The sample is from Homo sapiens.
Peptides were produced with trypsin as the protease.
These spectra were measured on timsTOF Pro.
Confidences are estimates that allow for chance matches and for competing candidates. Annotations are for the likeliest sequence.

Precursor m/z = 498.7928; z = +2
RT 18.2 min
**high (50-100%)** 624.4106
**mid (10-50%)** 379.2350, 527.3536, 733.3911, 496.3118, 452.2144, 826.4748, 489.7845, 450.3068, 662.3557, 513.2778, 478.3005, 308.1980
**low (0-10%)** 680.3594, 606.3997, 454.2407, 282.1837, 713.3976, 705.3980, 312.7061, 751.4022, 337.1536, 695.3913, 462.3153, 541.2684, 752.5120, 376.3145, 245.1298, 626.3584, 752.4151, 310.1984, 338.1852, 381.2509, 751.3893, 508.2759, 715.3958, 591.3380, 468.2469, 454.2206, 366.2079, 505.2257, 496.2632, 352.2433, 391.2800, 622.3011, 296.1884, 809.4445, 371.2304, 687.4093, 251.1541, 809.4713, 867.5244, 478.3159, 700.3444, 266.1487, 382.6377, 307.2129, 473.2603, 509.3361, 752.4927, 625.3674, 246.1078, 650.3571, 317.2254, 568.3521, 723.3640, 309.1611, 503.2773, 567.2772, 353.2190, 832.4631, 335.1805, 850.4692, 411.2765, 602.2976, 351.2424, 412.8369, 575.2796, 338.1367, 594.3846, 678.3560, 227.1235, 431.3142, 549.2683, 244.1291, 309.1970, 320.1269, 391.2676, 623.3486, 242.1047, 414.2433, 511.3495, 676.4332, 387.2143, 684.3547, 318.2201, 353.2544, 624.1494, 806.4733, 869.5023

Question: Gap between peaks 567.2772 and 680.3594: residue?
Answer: The spacing comes out at 113.0822. That corresponds to leucine or isoleucine (L/I), residue mass 113.0841.

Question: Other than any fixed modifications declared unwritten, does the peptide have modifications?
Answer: Nope.

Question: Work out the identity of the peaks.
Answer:
y5	527.3536
y6 +P	624.4106
y6²⁺	312.7061
y7 +K	752.5120
y8 +D	867.5244
b5	567.2772
b6 +L	680.3594
b7 +A	751.4022
b8 +V	850.4692
b4-H2O	452.2144
b5-H2O	549.2683
b6-H2O	662.3557
b7-H2O	733.3911
b8-H2O	832.4631
precursor-H2O²⁺	489.7845
PLA internal	282.1837
PPL internal	308.1980
PPLA internal	379.2350
PLAV internal	381.2509
PPLAV internal	478.3005

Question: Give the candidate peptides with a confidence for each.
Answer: EDKPPLAVK
Match confidence: 0.99
Other possibilities: -

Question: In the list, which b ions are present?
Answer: b5, b6, b7 and b8.

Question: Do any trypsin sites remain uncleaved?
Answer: There are none.

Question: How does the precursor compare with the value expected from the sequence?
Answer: Referenced to the computed m/z of 498.7898, the error is +5.9 ppm.